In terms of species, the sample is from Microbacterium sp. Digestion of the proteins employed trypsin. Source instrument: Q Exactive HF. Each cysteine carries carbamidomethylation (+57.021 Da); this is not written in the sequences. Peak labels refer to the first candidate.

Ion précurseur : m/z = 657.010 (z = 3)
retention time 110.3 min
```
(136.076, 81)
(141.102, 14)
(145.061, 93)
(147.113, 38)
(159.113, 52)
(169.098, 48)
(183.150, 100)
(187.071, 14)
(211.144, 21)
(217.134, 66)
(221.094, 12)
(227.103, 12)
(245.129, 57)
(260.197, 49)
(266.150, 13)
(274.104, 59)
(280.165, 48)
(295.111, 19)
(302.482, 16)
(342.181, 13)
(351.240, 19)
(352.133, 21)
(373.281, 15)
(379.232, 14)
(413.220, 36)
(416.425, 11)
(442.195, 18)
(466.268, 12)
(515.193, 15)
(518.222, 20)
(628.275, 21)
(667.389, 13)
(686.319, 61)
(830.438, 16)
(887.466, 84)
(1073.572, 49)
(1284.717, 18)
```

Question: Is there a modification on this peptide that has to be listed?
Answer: No reportable modification.

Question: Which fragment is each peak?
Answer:
- y1 +K, 147.113
- y2 +L, 260.197
- y3 +I, 373.281
- y5 +MY, 667.389
- y7 +GY, 887.466
- y9 +SV, 1073.572
- b2 +SG, 145.061
- b3 +E, 274.104
- b5 +PF, 518.222
- b7 +PA, 686.319
- internal PA-CO, 141.102
- internal PA, 169.098
- internal PI-CO, 183.150
- internal GE, 187.071
- internal PI, 211.144
- internal PF-CO, 217.134
- internal GY, 221.094
- internal EP, 227.103
- internal PF, 245.129
- internal PAP, 266.150
- internal YM, 295.111
- internal PFP, 342.181
- internal GYM, 352.133
- internal PAPI, 379.232
- internal PFPA, 413.220
- internal PAPIS, 466.268
- internal GYMY, 515.193
- imm. Y, 136.076

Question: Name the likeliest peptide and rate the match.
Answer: SGEPFPAPISVGYMYILK, 99%

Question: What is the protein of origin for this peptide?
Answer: DNA-directed RNA polymerase subunit beta (rpoB, A0A2T7WJE0, Microbacterium testaceum), residues 1003 to 1020 (not unique: other genes encoding it, 2).

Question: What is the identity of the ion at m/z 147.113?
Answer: m/z 147.113 is labelled y1, which refers to the last residue (K), charge 1+.

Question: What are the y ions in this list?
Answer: y1, y2, y3, y5, y7 and y9.

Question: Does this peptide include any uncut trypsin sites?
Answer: None present.